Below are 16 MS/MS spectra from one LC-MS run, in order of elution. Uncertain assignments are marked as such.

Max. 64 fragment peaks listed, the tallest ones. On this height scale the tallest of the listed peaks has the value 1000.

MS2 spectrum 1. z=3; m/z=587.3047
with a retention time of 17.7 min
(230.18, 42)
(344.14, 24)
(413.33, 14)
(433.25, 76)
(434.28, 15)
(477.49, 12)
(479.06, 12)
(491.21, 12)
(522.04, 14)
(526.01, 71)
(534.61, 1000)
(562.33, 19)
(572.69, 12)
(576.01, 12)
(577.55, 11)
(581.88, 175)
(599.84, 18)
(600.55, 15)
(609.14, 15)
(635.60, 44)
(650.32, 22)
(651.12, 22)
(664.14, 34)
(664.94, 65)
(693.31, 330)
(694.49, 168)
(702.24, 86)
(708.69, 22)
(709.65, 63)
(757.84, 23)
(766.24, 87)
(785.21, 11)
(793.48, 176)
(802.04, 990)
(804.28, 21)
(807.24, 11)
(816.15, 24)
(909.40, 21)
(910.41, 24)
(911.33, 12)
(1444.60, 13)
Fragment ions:
y2	433.25
y7 2+	534.61
y9 2+	635.60
y10 2+	708.69
b1	344.14
b2	491.21
b4	693.31
b9 2+	664.14
y2 isotope	434.28
b4 isotope	694.49
Best candidate: [TMT6plex]-NFSDNQLQEGK[TMT6plex], carrying a sodium ion in place of a proton (+21.982 Da) at an undetermined site
Conf.: strong, 90%

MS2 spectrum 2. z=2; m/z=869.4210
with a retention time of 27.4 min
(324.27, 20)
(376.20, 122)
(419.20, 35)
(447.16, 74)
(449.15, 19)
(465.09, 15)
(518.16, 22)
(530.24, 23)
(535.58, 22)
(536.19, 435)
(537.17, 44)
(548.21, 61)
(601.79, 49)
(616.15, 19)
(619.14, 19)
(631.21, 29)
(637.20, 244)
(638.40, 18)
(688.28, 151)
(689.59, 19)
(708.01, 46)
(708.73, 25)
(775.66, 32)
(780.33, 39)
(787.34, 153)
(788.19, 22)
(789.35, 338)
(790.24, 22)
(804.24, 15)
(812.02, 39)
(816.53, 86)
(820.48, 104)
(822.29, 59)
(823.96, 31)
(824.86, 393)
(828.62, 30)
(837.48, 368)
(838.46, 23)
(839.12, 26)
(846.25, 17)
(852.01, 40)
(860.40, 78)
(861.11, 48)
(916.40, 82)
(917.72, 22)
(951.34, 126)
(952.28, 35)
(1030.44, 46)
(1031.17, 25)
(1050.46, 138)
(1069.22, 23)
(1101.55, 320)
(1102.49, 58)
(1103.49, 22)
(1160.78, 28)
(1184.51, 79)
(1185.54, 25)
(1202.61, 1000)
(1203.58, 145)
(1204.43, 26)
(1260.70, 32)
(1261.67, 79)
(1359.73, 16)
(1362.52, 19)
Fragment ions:
y5	536.19
y6	637.20
y8	822.29
y9	951.34
y10	1050.46
b4	688.28
b5	787.34
b6	916.40
b7	1030.44
b8	1101.55
b9	1202.61
y5-H2O	518.16
y13-NH3	1362.52
b9-H2O	1184.51
precursor-H2O 2+	860.40
y5 isotope	537.17
y6 isotope	638.40
b5 isotope	788.19
y9 isotope	952.28
b8 isotope	1102.49
b9 isotope	1203.58
Best candidate: [TMT6plex]-EETVVENATPDYAA
Conf.: very strong, 99%

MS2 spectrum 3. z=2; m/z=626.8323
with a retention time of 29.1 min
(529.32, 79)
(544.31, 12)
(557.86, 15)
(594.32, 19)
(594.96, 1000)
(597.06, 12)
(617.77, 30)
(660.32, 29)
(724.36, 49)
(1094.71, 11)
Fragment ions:
y6	724.36
b3	529.32
b4	660.32
precursor-H2O 2+	617.77
Best candidate: [TMT6plex]-ALDMM[Oxidation]LTGR
Conf.: moderate, 75%
Next best: [TMT6plex]-ALDM[Oxidation]MLTGR (very weak, 5%)
Same sequence; the site is what is uncertain.

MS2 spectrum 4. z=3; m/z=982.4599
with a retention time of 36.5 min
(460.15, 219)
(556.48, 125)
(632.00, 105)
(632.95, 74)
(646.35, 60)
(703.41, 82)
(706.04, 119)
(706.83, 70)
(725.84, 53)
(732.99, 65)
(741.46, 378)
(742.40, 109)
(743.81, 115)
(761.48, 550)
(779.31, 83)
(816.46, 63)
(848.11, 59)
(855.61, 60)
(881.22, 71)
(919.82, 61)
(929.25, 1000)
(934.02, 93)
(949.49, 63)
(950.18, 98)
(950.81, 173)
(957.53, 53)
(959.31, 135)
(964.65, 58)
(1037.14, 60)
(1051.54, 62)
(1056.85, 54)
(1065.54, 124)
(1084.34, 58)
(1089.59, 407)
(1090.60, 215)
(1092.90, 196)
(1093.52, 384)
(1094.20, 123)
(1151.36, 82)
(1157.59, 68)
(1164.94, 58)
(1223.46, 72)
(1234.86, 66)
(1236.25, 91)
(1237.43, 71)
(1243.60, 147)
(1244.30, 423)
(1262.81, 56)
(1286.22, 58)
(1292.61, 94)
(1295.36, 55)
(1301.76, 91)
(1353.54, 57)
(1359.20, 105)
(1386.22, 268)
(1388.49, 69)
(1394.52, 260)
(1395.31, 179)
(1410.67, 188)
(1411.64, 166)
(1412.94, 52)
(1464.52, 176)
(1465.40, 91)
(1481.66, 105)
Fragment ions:
y4	703.41
y5	816.46
y8	1089.59
y11	1410.67
y11 2+	706.04
y12	1481.66
y12 2+	741.46
y14 2+	855.61
y18 2+	1093.52
y21 2+	1243.60
b2	460.15
b4	646.35
b11	1464.52
b15 2+	929.25
b18 2+	1065.54
b20 2+	1157.59
b7-H2O	959.31
y8 isotope	1090.60
y11 isotope	1411.64
b11 isotope	1465.40
Best candidate: [TMT6plex]-DDGEDSEMQVEAPSDSSVIAQQK[TMT6plex] plus a sodium ion in place of a proton (+21.982 Da), site not determined
Conf.: strong, 90%

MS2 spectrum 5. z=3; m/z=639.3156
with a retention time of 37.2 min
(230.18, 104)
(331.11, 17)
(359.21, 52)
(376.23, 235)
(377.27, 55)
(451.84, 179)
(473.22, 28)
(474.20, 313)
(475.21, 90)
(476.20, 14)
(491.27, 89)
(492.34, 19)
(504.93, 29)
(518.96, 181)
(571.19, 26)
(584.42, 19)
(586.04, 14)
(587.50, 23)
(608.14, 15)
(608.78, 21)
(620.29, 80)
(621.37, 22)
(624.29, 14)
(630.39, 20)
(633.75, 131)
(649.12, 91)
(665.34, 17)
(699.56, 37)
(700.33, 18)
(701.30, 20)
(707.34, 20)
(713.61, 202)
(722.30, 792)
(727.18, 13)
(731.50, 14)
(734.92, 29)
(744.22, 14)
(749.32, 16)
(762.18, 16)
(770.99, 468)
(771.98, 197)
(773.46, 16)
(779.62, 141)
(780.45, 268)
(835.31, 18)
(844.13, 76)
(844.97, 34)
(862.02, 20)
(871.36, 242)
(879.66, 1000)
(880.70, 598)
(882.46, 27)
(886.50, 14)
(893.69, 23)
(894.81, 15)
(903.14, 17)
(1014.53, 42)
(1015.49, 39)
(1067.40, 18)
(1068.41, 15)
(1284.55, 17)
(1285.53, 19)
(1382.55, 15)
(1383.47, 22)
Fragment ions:
y1	376.23
y2	491.27
y3	620.29
y8 2+	608.78
y10 2+	722.30
y11 2+	779.62
b1	359.21
b2	474.20
b4	701.30
b7 2+	518.96
b9 2+	649.12
b10 2+	713.61
b11 2+	770.99
y2-H2O	473.22
y1 isotope	377.27
b2 isotope	475.21
y2 isotope	492.34
y3 isotope	621.37
Best candidate: [TMT6plex]-EDINAIEMEEDK[TMT6plex] with a sodium ion in place of a proton (+21.982 Da); the site is not settled
Conf.: strong, 90%

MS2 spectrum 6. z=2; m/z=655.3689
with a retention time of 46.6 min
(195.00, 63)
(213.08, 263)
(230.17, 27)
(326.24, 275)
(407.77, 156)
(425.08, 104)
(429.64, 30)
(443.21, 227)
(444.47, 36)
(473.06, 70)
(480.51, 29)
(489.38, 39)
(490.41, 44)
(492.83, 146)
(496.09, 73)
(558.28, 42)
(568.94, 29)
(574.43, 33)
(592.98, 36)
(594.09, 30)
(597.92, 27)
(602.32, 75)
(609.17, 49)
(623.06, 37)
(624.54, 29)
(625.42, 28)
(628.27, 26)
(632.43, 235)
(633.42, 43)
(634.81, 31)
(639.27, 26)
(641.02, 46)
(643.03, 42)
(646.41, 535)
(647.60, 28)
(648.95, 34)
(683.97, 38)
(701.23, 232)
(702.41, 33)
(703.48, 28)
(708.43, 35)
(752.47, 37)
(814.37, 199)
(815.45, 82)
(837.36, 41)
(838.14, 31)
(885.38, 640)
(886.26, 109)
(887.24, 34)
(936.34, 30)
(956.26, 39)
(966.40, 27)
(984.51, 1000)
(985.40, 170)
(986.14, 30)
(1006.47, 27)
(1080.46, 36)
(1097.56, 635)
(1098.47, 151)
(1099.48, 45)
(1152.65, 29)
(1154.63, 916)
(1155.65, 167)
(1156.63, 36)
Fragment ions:
y2	213.08
y3	326.24
y4	425.08
y5	496.09
y6	609.17
y7	708.43
y8	837.36
b2	473.06
b3	602.32
b4	701.23
b5	814.37
b6	885.38
b7	984.51
b8	1097.56
b9	1154.63
y2-H2O	195.00
b8-NH3	1080.46
precursor-H2O 2+	646.41
b4 isotope	702.41
b5 isotope	815.45
b6 isotope	886.26
b7 isotope	985.40
b8 isotope	1098.47
b9 isotope	1155.65
Best candidate: [TMT6plex]-NEEVLAVLGH
Conf.: very strong, 99%

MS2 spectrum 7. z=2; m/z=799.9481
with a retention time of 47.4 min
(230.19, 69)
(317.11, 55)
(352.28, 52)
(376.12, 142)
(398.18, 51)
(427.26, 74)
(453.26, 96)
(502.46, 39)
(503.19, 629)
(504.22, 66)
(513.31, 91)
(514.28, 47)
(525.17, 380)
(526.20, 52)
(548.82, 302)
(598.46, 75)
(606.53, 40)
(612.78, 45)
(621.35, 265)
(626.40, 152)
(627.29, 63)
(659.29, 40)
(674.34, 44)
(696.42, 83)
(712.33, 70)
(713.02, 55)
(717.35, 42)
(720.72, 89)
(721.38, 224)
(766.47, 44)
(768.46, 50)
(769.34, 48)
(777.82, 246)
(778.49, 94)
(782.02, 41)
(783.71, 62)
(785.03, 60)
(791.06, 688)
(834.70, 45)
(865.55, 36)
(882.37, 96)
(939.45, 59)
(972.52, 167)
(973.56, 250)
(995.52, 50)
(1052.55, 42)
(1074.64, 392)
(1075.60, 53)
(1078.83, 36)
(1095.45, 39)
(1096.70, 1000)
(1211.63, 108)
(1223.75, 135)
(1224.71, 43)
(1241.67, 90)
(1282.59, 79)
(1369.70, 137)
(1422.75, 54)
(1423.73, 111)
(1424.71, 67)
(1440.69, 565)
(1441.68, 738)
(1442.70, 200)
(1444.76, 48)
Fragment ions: no ion series assigned
Best candidate: unassigned

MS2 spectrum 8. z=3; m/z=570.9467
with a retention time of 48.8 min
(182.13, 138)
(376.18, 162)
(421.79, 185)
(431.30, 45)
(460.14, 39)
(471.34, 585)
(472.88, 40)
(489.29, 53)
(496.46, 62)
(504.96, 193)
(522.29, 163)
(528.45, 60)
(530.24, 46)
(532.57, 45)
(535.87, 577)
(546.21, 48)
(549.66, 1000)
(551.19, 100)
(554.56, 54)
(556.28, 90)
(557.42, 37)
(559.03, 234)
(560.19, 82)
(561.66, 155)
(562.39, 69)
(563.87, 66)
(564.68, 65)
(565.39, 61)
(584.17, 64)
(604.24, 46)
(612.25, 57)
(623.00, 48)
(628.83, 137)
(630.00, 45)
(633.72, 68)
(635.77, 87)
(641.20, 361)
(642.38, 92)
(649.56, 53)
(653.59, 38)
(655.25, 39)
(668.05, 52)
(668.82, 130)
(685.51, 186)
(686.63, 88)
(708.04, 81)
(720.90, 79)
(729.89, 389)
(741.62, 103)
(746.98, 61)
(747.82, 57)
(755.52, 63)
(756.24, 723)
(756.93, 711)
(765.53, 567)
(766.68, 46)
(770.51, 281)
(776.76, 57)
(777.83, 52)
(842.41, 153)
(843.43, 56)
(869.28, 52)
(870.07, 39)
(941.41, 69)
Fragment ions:
y1	182.13
y5	584.17
y6	641.20
y7	770.51
y8	869.28
b6	842.41
b6 2+	421.79
b7 2+	471.34
b8 2+	535.87
b10 2+	628.83
b12 2+	729.89
b13 2+	765.53
y6 isotope	642.38
b6 isotope	843.43
Best candidate: [TMT6plex]-VEAAEIVEGEDSAY
Conf.: strong, 90%

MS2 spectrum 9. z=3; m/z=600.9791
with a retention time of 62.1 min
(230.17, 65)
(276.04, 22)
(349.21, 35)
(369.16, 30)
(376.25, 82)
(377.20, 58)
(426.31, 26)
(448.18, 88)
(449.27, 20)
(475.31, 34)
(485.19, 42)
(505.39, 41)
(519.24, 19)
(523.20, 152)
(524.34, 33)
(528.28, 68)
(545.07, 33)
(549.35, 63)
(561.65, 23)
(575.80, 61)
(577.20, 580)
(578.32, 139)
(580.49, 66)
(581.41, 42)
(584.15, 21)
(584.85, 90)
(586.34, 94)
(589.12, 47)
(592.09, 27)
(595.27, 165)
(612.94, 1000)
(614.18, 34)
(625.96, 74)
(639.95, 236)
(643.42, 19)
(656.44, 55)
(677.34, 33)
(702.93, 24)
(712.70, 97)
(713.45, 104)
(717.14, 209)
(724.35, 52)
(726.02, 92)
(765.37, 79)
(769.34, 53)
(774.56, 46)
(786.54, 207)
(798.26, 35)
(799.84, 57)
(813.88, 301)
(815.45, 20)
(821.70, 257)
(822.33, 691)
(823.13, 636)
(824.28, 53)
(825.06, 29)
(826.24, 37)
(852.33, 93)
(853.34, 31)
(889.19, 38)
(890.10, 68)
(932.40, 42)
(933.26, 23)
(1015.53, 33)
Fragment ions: no ion series assigned
Best candidate: unassigned

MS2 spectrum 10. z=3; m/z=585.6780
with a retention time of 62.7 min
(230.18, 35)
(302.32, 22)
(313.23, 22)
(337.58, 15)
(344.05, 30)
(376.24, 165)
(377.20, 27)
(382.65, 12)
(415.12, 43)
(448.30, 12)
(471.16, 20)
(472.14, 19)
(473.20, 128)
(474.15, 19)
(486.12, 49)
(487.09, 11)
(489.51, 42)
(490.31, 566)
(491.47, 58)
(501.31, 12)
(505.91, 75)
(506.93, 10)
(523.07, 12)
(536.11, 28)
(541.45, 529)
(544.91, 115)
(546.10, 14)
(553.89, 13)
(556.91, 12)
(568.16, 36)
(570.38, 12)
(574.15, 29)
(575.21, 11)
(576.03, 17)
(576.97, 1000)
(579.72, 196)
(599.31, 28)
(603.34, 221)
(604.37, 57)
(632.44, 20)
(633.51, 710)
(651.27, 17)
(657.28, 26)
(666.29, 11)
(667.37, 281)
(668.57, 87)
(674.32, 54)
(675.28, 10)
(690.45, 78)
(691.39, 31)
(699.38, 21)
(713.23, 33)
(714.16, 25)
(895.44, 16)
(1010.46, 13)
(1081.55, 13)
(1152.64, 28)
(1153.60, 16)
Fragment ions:
y1	376.24
y2	490.31
y3	603.34
y3 2+	302.32
y4	674.32
y8 2+	544.91
y11 2+	699.38
b4	667.37
b6	895.44
b7	1010.46
b7 2+	505.91
b8	1081.55
b8 2+	541.45
b9	1152.64
b9 2+	576.97
b10 2+	633.51
y2-NH3	473.20
y4-NH3	657.28
precursor-H2O 3+	579.72
y1 isotope	377.20
y2-NH3 isotope	474.15
y2 isotope	491.47
y3 isotope	604.37
y4 isotope	675.28
b9 isotope	1153.60
Best candidate: [TMT6plex]-QLPVPMDAALNK[TMT6plex]
Conf.: very strong, 99%

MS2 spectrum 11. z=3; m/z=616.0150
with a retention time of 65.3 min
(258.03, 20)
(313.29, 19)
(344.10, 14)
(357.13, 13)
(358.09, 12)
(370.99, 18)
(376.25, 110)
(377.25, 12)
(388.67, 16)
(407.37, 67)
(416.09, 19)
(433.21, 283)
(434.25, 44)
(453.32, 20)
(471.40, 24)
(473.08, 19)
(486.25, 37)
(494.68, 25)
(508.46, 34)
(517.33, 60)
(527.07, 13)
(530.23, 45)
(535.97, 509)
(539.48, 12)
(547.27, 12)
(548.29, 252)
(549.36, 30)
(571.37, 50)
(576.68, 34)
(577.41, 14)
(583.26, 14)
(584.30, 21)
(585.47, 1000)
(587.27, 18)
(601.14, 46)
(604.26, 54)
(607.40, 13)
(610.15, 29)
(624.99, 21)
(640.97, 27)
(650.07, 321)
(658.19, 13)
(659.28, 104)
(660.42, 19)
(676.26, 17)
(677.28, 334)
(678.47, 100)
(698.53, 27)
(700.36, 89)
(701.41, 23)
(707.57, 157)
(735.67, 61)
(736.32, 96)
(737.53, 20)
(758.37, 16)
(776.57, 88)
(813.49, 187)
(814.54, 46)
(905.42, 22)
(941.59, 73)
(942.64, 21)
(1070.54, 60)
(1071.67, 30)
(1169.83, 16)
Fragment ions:
y1	376.25
y2	433.21
y3	548.29
y4	677.28
y5	776.57
y6	905.42
y6 2+	453.32
y7 2+	517.33
b5	700.36
b6	813.49
b6 2+	407.37
b7	941.59
b7 2+	471.40
b8	1070.54
b8 2+	535.97
b9 2+	585.47
b10 2+	650.07
b11 2+	707.57
b12 2+	736.32
b10-H2O 2+	640.97
b11-H2O 2+	698.53
y4-H2O or y10 2+	659.28
y1 isotope	377.25
y2 isotope	434.25
y3 isotope	549.36
y4 isotope	678.47
b5 isotope	701.41
b6 isotope	814.54
b7 isotope	942.64
b8 isotope	1071.67
Best candidate: [TMT6plex]-SVNGLIQEVEDGK[TMT6plex]
Conf.: very strong, 99%

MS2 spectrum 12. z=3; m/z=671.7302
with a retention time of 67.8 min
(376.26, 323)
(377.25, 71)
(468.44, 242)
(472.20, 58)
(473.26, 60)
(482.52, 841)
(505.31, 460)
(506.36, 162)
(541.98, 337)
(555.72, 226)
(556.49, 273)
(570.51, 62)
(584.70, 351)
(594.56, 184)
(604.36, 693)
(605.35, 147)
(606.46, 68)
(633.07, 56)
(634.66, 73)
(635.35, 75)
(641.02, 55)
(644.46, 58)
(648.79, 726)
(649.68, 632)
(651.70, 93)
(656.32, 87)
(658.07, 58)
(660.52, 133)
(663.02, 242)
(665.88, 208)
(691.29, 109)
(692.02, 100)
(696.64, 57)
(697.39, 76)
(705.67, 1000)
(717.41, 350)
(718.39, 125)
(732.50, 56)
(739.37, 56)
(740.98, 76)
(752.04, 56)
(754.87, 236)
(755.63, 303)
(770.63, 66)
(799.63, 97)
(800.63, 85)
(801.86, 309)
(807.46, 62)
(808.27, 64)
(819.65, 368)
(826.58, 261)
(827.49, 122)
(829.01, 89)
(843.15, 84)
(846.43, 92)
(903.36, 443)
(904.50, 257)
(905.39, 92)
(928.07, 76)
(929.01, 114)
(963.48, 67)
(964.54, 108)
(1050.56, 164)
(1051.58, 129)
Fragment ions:
y1	376.26
y2	505.31
y3	604.36
y4	717.41
y5	846.43
y7	1050.56
y8 2+	594.56
b4	697.39
b5	826.58
b6	963.48
b7 2+	555.72
b8 2+	584.70
b9 2+	648.79
b10 2+	705.67
b11 2+	754.87
b12 2+	819.65
b6-H2O 2+	473.26
b6 2+ or y10 3+	482.52
precursor-H2O 3+	665.88
y1 isotope	377.25
y2 isotope	506.36
y3 isotope	605.35
y4 isotope	718.39
b5 isotope	827.49
y7 isotope	1051.58
Best candidate: [TMT6plex]-LLLQEHFGEIVEK[TMT6plex]
Conf.: very strong, 99%

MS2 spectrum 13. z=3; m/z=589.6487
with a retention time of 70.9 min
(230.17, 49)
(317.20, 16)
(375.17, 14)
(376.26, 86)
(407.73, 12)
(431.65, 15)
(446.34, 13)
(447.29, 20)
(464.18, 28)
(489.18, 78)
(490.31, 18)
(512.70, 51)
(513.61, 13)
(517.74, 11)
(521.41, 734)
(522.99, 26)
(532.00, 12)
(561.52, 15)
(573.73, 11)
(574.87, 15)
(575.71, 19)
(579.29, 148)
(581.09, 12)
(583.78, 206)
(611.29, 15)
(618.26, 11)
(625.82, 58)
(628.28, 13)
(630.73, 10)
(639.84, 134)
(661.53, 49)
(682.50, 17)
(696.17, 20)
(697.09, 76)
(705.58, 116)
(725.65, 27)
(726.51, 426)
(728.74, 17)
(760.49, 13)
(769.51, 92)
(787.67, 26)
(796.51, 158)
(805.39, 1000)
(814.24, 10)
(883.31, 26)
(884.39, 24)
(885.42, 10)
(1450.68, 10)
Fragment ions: no ion series assigned
Best candidate: no peptide assigned

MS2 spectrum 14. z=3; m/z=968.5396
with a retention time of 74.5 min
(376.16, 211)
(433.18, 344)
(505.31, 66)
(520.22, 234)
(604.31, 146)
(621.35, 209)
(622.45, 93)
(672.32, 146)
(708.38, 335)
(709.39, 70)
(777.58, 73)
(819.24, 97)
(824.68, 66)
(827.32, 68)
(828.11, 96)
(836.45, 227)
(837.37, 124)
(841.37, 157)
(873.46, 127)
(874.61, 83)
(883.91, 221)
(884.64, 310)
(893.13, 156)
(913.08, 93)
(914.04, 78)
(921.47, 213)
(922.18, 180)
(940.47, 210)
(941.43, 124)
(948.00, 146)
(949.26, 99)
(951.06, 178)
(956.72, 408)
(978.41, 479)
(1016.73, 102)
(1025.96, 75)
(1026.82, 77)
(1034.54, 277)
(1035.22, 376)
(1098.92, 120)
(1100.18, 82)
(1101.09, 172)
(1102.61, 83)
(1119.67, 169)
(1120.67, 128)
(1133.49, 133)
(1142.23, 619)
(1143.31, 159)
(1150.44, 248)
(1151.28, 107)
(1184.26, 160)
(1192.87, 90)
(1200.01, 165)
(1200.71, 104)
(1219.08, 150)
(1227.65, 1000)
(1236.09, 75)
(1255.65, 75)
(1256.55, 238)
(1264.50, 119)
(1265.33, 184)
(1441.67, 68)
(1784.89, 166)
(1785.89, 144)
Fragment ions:
y1	376.16
y2	433.18
y3	520.22
y4	621.35
y5	708.38
y6	836.45
y9	1119.67
b7	841.37
b8	940.47
b11	1255.65
b12 2+	672.32
b13	1441.67
b16	1784.89
b16 2+	893.13
b17 2+	921.47
b18 2+	978.41
b19 2+	1034.54
b20 2+	1098.92
b21 2+	1142.23
b22 2+	1192.87
b23 2+	1236.09
b24 2+	1264.50
y4-NH3	604.31
y9-NH3	1102.61
b15-H2O 2+	827.32
b16-H2O 2+	883.91
y15-NH3 2+ or y15-H2O 2+	873.46
a11 or b23-H2O 2+	1227.65
y4 isotope	622.45
y5 isotope	709.39
y6 isotope	837.37
b8 isotope	941.43
y9 isotope	1120.67
b16 isotope	1785.89
Best candidate: [TMT6plex]-PSGSLGIVSNNSVETIGLLQSTSGK[TMT6plex]
Conf.: very strong, 99%

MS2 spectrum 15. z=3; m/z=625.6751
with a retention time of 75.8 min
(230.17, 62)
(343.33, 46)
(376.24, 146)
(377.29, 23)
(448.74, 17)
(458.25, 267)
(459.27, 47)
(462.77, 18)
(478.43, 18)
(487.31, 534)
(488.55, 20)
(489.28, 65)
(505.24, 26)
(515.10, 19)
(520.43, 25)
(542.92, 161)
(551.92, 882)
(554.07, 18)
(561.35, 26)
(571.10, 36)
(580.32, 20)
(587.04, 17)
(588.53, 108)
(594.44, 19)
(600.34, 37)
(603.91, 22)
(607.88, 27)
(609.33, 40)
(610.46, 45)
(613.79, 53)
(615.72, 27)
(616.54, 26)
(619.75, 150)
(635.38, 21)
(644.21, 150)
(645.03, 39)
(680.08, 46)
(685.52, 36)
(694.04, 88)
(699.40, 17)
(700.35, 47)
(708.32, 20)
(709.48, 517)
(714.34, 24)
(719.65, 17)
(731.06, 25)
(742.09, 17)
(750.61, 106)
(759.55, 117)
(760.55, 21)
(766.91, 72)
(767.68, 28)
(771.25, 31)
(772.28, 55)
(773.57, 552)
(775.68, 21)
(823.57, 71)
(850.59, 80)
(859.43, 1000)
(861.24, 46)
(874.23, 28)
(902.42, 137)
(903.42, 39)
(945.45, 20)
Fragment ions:
y1	376.24
y2	489.28
y3	588.53
y6 2+	487.31
y7 2+	551.92
y8 2+	609.33
y10 2+	709.48
y11 2+	766.91
b1	343.33
b2	458.25
b5	773.57
b6	902.42
b10 2+	694.04
b11 2+	750.61
y7-H2O 2+	542.92
precursor-H2O 3+	619.75
y1 isotope	377.29
b2 isotope	459.27
b6 isotope	903.42
Best candidate: [TMT6plex]-LDISDEFSEVIK[TMT6plex] + a sodium ion in place of a proton (+21.982 Da) (site open)
Conf.: strong, 90%

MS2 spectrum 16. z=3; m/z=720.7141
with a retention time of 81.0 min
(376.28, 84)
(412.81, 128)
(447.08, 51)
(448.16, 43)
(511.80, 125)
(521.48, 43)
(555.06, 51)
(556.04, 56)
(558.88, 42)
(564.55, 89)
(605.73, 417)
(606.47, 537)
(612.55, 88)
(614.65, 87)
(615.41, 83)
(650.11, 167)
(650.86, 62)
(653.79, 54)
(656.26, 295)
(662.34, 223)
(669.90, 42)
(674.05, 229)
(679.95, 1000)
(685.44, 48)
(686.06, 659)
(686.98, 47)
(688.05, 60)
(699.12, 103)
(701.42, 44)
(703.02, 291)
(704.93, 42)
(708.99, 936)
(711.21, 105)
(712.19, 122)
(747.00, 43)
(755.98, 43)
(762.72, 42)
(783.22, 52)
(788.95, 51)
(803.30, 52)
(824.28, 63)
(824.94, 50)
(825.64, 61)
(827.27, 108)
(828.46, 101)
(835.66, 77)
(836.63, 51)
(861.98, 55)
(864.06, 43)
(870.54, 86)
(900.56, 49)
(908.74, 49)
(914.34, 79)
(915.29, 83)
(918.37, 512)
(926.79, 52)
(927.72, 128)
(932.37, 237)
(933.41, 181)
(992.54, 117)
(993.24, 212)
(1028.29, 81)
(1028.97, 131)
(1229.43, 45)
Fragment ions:
y9	932.37
b4	612.55
b6 2+	412.81
b9 2+	564.55
b10 2+	614.65
b15 2+	870.54
b17 2+	992.54
b18 2+	1028.29
b10-H2O 2+	605.73
b16-H2O 2+	918.37
b12-H2O 2+ or b5	711.21
y9 isotope	933.41
Best candidate: [TMT6plex]-IDGPVISESTPIAETIMAS
Conf.: strong, 85%

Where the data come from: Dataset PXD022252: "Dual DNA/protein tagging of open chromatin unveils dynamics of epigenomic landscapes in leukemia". The origin of the sample is Homo sapiens. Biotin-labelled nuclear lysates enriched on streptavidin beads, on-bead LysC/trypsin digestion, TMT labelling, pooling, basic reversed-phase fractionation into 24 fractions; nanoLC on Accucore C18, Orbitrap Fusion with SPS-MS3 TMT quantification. Protease for the digest: trypsin. How were the spectra acquired? On LTQ Orbitrap, using CID. MS2 resolution: low (0.5 m/z tolerance).